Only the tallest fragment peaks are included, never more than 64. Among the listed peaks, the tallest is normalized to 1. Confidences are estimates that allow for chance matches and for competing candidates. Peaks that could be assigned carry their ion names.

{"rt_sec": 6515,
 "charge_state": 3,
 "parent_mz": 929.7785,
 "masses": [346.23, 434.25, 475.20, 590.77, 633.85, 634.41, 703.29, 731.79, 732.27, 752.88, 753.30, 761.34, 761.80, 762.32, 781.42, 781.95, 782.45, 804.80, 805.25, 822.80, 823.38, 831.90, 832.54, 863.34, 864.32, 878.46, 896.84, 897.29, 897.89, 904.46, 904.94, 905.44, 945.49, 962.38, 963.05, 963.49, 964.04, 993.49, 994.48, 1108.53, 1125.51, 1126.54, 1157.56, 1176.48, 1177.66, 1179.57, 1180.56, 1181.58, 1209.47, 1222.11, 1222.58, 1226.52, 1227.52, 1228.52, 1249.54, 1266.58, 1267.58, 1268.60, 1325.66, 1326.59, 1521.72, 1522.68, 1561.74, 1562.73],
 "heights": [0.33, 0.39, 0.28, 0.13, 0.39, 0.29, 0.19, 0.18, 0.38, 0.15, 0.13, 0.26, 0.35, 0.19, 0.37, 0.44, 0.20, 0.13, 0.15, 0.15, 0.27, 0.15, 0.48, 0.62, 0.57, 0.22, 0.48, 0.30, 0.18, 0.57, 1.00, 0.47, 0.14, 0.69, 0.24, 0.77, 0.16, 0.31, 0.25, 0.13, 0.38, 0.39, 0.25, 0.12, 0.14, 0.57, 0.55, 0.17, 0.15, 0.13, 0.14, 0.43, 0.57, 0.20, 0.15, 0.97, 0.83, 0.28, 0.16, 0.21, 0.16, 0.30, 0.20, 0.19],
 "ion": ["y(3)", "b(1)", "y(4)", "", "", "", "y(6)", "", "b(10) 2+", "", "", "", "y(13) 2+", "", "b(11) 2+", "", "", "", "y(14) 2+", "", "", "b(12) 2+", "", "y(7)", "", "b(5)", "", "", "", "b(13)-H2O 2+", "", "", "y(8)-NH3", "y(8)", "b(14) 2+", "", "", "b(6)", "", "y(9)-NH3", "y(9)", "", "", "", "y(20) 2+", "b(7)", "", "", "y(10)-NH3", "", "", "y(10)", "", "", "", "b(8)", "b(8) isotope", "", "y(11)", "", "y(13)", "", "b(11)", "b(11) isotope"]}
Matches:
1. (+304.21)-EPEAFDWSPVVTYVC(+57.02)DLEGNR (99%)
Formula: C118[13C]7H184N28[15N]2O40S; Theoretical neutral mass: 2786.3182 Da; Precursor error: -1.6 ppm; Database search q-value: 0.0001; Measured neutral mass: 2786.314 Da; Order not fixed by the main ion series: P2-F5, P9-V10, D16-L17, G19-R21

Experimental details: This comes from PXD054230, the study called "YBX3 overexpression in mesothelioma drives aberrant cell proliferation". In terms of species, the sample is from Homo sapiens. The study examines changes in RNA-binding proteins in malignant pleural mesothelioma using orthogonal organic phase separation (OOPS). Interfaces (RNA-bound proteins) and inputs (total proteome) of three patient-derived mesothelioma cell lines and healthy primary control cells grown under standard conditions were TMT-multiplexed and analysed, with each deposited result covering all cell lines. Sample conditions: material: cultured cells; mixed conditions: mesothelioma patient-derived cell lines 7T, 8T, 13T and healthy primary control cells. The protease used was trypsin. Data were collected with CID fragmentation on Orbitrap Fusion Lumos. Fragments were measured at unit resolution, so match them within 0.5 m/z.